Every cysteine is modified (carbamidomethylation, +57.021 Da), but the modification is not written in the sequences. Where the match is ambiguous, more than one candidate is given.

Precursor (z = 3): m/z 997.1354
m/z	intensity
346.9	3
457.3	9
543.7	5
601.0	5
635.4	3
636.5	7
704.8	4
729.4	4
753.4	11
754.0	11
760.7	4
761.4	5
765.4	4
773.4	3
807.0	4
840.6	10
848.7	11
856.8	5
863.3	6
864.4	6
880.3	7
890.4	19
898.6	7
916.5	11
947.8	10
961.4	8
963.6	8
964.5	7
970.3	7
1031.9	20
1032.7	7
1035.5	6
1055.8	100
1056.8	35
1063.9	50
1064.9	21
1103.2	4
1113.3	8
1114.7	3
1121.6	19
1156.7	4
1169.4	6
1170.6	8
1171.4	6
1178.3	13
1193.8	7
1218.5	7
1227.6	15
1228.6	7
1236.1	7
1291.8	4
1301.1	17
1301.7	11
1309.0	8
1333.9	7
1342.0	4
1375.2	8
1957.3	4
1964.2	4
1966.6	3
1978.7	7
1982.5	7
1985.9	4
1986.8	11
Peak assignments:
ion	m/z
y(8)(2+)	457.3
y(12)(2+)	636.5
y(13)(2+)	704.8
y(14)(2+)	753.4
y(16)(2+)	840.6
y(17)(2+)	890.4
y(18)(2+)	963.6
y(20)(2+)	1055.8
y(21)(2+)	1113.3
y(22)(2+)	1170.6
y(23)(2+)	1227.6
y(24)(2+)	1301.1
b(6)	765.4
b(7)	880.3
Hits:
* [+42.0106]-TDMFNNDPSFVSSPHSTGIPGSMRPLR, probability 80%

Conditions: The origin of the sample is Arabidopsis thaliana. The enzyme used for digestion was trypsin. Instrument | LTQ Orbitrap Velos. Expect fragment mass errors of up to 0.5 m/z.